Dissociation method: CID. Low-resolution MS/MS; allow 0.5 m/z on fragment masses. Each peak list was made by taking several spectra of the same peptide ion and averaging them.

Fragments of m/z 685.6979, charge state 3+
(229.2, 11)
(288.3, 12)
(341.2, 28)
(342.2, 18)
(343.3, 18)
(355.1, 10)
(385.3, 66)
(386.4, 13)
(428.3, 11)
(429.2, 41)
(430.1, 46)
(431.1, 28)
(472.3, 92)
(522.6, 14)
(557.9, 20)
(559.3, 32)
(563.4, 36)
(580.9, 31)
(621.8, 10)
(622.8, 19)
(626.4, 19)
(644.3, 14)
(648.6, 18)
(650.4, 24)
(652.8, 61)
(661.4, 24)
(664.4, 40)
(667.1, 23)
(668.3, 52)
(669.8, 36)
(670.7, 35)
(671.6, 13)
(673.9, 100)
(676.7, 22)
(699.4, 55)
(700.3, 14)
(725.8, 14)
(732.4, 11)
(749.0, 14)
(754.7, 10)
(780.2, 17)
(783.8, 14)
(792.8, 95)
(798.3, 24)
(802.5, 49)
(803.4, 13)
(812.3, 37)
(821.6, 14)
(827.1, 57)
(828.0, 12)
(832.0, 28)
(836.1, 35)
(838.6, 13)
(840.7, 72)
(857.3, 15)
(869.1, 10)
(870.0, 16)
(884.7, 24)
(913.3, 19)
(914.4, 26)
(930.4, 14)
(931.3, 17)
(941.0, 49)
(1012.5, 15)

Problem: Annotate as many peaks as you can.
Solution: 229.2 b2; 288.3 y2; 385.3 y3; 386.4 y3 M+1; 472.3 y4; 522.6 y9²⁺; 557.9 y10²⁺; 559.3 y5; 563.4 b10²⁺; 622.8 y11²⁺; 699.4 b6; 700.3 b6 M+1; 749.0 b13²⁺; 792.8 b14²⁺; 802.5 y7; 803.4 y7 M+1; 827.1 b15-H2O²⁺; 836.1 b15²⁺; 840.7 y15²⁺; 884.7 b16²⁺; 930.4 y8; 941.0 b17²⁺; 1012.5 b9

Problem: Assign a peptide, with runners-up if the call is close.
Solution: DLM[+15.9949]PLIIEALQDQSSPIR
Estimated confidence: very high
Also possible: none close

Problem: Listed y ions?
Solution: y2, y3, y4, y5, y7, y8, y9, y10, y11 and y15.

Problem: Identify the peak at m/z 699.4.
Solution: m/z 699.4 is assigned as b6, that is, the first 6 residues (DLMPLI), charge 1+.

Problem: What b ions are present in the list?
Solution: b2, b6, b9, b10, b13, b14, b15, b16 and b17.